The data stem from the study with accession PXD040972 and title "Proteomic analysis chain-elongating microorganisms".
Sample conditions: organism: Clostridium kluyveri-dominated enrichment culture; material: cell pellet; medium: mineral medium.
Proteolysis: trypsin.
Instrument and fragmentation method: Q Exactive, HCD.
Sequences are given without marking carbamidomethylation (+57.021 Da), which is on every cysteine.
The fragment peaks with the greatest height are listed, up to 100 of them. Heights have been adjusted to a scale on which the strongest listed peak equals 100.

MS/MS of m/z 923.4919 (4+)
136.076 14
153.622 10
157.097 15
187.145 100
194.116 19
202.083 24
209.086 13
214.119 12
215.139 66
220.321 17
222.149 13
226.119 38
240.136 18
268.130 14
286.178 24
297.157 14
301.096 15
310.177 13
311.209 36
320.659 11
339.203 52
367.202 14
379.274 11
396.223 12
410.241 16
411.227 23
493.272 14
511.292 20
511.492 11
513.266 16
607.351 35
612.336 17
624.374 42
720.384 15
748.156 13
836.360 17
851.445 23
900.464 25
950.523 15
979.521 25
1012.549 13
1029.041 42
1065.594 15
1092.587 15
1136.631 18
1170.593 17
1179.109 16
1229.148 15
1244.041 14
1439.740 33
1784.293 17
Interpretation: TIAPGAIPSTVGAVVSNVGTVFNVFEALKDEPVTYK
ID confidence: very likely
Molecular formula: C169H268N40O52
Calculated mass: 3689.9556 Da
Observed mass: 3689.938 Da
Matched peaks: 187.15 = a2, 215.14 = b2, 339.20 = int IAPG, 1029.04 = y18^2, 624.37 = b7, 226.12 = int APG, 607.35 = y5, 1439.74 = y12, 900.46 = y15^2, 979.52 = y8, 286.18 = b3, 202.08 = int SN, 411.23 = y3, 511.29 = b6, 1136.63 = b13, 1170.59 = y21-NH3^2, 513.27 = int PSTVGA, 1179.11 = y21^2, 720.38 = y12^2, 1065.59 = b12, 157.10 = int VG, 1092.59 = y9, 136.08 = imm(Y), 493.27 = b6-H2O, 297.16 = int APGA, 310.18 = y2, 214.12 = int NV